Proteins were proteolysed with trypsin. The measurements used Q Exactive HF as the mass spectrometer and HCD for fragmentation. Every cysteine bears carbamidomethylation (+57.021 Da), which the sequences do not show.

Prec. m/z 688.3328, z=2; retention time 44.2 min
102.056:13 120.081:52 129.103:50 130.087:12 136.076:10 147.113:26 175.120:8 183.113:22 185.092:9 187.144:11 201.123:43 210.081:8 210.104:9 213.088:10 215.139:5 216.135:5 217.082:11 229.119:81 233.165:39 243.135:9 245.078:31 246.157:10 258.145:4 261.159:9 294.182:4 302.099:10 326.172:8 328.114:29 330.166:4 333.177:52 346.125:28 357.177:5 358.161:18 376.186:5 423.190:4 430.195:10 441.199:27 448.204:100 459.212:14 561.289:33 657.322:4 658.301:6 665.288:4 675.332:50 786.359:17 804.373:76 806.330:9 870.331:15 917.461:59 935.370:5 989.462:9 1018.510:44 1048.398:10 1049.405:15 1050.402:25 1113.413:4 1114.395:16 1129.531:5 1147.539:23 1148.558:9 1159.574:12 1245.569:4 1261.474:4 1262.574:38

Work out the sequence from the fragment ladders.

With m/z 688.3328 and charge 2+, the precursor has a neutral mass of 1374.651 Da.

The y ions, taken from the C-terminus, build up from water plus a proton (19.018):
y1 147.113: +128.095 = K
y ion 333.177: +186.064 = a gap that could be W, or A + D, or E + G
y ion 448.204: +115.027 = perhaps D
y ion 561.289: +113.085 = L/I
y ion 675.332: +114.043 = N
y ion 804.373: +129.041 = E
y ion 917.461: +113.088 = L/I
y ion 1018.510: +101.049 = T
y ion 1147.539: +129.029 = E
y ion 1262.574: +115.035 = D
Last y ion to whole peptide (MH+): 113.08 = L/I

b ladder (N-terminus first), start = proton (1.007):
b2 229.119: +228.112 = a gap that could be D + L/I, or E + V, or M + P
b3 358.161: +129.042 = E
b4 459.212: +101.051 = T

So far the sequence reads LDETLENL[115.027][186.064]K, with masses in place of the unread parts. L is written for L/I.

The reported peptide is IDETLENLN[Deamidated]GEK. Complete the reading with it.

- N[Deamidated]: calculated 115.027, observed 115.027
- GE: calculated 186.064, observed 186.064
The whole peptide comes to 1374.651 Da, against 1374.651 measured.

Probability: 99%
Peaks accounted for:
102.056,imm(E)
129.103,y1-H2O
130.087,y1-NH3
147.113,y1
187.144,int. TL-CO
201.123,a2
215.139,int. TL
217.082,int. DE-CO
229.119,b2
243.135,int. LE
245.078,int. DE
258.145,y2-H2O
302.099,int. N[Deamidated]GE
328.114,int. DET-H2O
330.166,a3
333.177,y3
346.125,int. DET
357.177,int. LEN
358.161,b3
430.195,y4-H2O
441.199,b4-H2O
448.204,y4
459.212,b4
561.289,y5
657.322,y6-H2O
658.301,y6-NH3
675.332,y6
786.359,y7-H2O
804.373,y7
917.461,y8
1018.510,y9
1129.531,y10-H2O
1147.539,y10
1262.574,y11